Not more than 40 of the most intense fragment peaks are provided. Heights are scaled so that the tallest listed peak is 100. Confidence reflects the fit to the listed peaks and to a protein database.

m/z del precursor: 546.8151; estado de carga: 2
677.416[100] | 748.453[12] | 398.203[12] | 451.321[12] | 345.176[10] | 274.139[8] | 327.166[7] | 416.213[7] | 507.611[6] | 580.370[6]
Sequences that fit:
1) SSVAAPEK(+304.21), 99%
Modified residues: a TMTpro tag on K8
Molecular formula: C41[13C]7H82N10[15N]2O16
Calculated monoisotopic mass: 1091.6147 Da
Backbone bonds with an ion: 5 of 7
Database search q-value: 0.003
Measured neutral mass: 1091.616 Da
Order not fixed by the main ion series: S1-V3
Explained peaks:
677.416	y3
748.453	y4
398.203	b5-H2O
451.321	y1
345.176	b4
274.139	b3
327.166	b4-H2O
416.213	b5
580.370	y2

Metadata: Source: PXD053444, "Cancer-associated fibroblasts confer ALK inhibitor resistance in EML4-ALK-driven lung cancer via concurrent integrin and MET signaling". Organism: Homo sapiens. Recorded for this sample: run type: fraction series; extract: whole proteome (no phospho-enrichment); tmt channels: vehicle (DMSO) or ALK inhibitor (AL1), monoculture or coculture with fibroblasts, 4 replicates each; fraction: 02. The enzyme used for digestion was trypsin. Acquisition was done on Q Exactive.